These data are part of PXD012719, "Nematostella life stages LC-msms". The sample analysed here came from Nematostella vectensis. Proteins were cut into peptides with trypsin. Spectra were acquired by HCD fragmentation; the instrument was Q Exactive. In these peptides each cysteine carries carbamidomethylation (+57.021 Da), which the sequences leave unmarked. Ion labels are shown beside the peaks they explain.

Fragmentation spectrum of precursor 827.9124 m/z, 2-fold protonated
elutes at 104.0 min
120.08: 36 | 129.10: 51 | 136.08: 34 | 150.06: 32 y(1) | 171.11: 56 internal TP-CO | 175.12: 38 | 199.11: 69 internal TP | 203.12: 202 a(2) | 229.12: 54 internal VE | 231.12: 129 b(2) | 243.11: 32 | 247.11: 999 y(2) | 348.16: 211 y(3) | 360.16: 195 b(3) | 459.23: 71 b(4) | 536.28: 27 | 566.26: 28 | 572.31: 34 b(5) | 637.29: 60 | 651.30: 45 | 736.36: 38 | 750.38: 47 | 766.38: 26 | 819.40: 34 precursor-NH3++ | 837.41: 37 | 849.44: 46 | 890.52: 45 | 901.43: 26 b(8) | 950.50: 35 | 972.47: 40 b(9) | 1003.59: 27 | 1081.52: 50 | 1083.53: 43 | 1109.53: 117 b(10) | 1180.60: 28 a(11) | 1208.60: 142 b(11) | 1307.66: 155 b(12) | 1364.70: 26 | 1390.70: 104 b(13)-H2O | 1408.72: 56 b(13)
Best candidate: MVEVLAEEAHVVTPM, probability 99%
Mods: none | Calculated mass: 1653.8106 Da | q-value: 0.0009 | Protein match: Vitellogenin (NEMVEDRAFT_v1g205229, A7S177) | Residues: 308-322 | Species: Nematostella vectensis | Specificity: one end was not made by the enzyme